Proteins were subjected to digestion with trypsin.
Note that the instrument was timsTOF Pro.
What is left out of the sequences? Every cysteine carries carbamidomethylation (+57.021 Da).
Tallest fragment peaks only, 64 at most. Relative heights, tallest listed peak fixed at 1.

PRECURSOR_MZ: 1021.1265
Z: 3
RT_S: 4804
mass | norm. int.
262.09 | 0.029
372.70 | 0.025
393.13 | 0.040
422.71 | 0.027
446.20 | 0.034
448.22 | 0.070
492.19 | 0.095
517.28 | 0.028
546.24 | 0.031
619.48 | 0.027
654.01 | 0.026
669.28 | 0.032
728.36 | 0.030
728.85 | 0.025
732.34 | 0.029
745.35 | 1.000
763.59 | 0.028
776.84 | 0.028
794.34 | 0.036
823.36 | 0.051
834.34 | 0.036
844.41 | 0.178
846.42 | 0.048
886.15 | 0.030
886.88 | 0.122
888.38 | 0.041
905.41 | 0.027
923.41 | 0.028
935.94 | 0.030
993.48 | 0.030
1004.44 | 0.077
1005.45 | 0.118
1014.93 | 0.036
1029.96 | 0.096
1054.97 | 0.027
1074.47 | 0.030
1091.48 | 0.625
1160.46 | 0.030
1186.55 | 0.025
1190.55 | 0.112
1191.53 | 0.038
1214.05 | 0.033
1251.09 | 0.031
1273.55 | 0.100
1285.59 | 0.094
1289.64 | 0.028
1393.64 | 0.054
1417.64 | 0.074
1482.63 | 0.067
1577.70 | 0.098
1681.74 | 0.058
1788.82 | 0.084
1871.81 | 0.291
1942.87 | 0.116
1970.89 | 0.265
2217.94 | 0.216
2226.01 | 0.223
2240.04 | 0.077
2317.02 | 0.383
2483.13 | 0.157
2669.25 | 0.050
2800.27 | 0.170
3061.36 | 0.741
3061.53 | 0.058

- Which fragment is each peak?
  262.09 b2; 393.13 b3; 422.71 y8(2+); 446.20 internal VVSC; 448.22 y4; 492.19 b4; 546.24 y10(2+); 745.35 y7; 844.41 y8; 886.88 b15(2+); 1004.44 y9; 1091.48 y10; 1160.46 b10; 1190.55 y11; 1273.55 b11; 1285.59 y23(2+); 1788.82 y16; 1871.81 b16; 1970.89 b17; 2217.94 b19; 2240.04 y20; 2317.02 b20; 2483.13 y22; 2669.25 y24; 2800.27 y25; 3061.36 precursor

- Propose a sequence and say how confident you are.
  TCMVSGWSNHLPICEVVSCVPEATDGR (high, 99%)

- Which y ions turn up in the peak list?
  y4, y7, y8, y9, y10, y11, y16, y20, y22, y23, y24 and y25.

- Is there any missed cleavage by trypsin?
  None.

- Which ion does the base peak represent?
  m/z 745.35 = y7; the last 7 residues (PEATDGR), charge 1+.

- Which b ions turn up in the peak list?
  b2, b3, b4, b10, b11, b15, b16, b17, b19 and b20.